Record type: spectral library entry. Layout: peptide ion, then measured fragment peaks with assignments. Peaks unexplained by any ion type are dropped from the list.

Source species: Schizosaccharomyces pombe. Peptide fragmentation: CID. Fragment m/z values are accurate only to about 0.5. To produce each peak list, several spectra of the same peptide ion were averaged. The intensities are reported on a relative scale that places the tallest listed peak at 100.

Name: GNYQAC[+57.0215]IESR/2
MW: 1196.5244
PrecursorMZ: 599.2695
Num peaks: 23
262.10 25 y2
335.20 14 b3
373.30 7 y3-H2O
391.30 38 y3
504.40 35 y4
513.60 58 y8^2
517.20 15 b5-NH3
534.30 15 b5
590.50 100 p-H2O^2
664.30 54 y5
665.40 13 y5 13C
677.30 7 b6-NH3
694.40 6 b6
735.30 91 y6
790.30 23 b7-NH3
791.40 8 b7-NH3 13C
807.30 10 b7
846.50 6 y7-NH3
863.40 41 y7
864.40 15 y7 13C
936.40 10 b8
1023.50 10 b9
1026.40 11 y8
Confidence: confident

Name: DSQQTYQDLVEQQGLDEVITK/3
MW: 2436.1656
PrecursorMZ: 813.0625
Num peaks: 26
361.10 19 y3
560.20 13 b5
589.50 12 y5
630.40 29 y11^2
680.00 16 y12^2
704.40 29 y6
723.50 16 b6
736.70 12 y13^2
773.50 25 b13-H2O^2
782.50 49 b13^2
794.10 27 y14^2
867.70 21 b15^2
874.50 78 y8
875.50 20 y8 13C
939.60 17 y16^2
990.40 21 y17^2
1039.10 70 b18^2
1079.60 25 b9
1080.40 13 b9 13C
1095.70 100 b19^2
1130.80 13 y10
1137.20 22 b20-H2O^2
1146.30 45 b20^2
1178.40 49 b10
1179.40 16 b10 13C
1307.40 19 b11
Confidence: confident